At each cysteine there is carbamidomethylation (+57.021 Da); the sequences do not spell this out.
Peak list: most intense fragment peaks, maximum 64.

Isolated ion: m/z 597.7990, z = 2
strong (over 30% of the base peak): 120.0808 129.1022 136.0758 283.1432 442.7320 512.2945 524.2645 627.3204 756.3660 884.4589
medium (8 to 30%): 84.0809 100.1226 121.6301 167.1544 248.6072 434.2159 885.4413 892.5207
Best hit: FYKEDTHVR
Match confidence: secure, 99%
PTMs: none; Chemical formula: C54H79N15O16; Calculated monoisotopic mass: 1193.5829 Da; Bonds covered: 5 of 8; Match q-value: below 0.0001; Taxon: Bacillus atrophaeus; Stretches of unproven order: T6-R9
Interpreted peaks:
  84.0809 Imm-K-NH3
  120.0808 Imm-F
  136.0758 Imm-Y
  283.1432 a(2)
  434.2159 y(7)-NH3 2+
  442.7320 y(7) 2+
  512.2945 y(4)
  524.2645 y(8) 2+
  627.3204 y(5)
  756.3660 y(6)
  884.4589 y(7)

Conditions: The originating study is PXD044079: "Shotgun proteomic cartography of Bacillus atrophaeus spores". This one is from Bacillus atrophaeus ATCC 9372. Experimental condition: strain: ATCC 9372; material: spores; extract: SDS-PAGE single band, trypsin digest. Peptides were generated by digestion with trypsin. MS/MS acquired on Q Exactive HF.